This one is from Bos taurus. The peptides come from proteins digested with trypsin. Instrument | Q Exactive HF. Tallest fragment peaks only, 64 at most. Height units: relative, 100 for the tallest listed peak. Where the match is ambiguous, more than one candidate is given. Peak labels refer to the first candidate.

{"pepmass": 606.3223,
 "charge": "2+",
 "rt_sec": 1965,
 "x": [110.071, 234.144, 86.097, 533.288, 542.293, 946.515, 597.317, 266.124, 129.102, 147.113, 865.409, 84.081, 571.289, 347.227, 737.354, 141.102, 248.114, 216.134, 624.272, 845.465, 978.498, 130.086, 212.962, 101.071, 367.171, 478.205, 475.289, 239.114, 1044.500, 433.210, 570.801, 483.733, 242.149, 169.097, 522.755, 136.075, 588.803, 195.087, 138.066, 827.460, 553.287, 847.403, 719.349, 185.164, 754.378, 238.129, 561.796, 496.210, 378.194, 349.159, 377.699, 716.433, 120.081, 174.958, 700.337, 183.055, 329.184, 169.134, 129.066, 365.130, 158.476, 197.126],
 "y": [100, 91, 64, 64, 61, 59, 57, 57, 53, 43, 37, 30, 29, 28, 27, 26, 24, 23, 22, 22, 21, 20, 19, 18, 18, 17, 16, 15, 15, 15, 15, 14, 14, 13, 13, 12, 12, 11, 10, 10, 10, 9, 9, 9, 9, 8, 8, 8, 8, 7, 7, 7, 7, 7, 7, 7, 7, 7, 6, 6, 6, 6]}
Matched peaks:
147.11	y1 +K
234.14	y2 +S
347.23	y3 +I
475.29	y4 +Q
716.43	y6 +QL
845.47	y7 +E
946.52	y8 +T
542.29	y9 2+ +H
570.80	y10 2+ +G
129.07	b2 +AG
266.12	b3 +H
367.17	b4 +T
496.21	b5 +E
624.27	b6 +Q
737.35	b7 +L
865.41	b8 +Q
433.21	b8 2+
978.50	b9 +I
129.10	y1-H2O
130.09	y1-NH3
216.13	y2-H2O
827.46	y7-H2O
533.29	y9-H2O 2+
561.80	y10-H2O 2+
248.11	b3-H2O
349.16	b4-H2O
478.21	b5-H2O
719.35	b7-H2O
847.40	b8-H2O
101.07	a2
238.13	a3
597.32	prec-H2O 2+
195.09	internal GH
239.11	internal HT
242.15	internal QL
84.08	imm(K-NH3)
86.10	imm(L/I)
110.07	imm(H)
Rank 1: AGHTEQLQISK, 0.99
Elemental formula: C51H86N16O18
Theoretical neutral mass: 1210.6306 Da
Precursor error: -0.5 ppm
Bond coverage: 10 of 10
Protein: Keratin, type I cytoskeletal 19 (KRT19, P08728)
Species: Bos taurus
Peptide ends: one end was not made by the enzyme
Residues the ladder does not order: none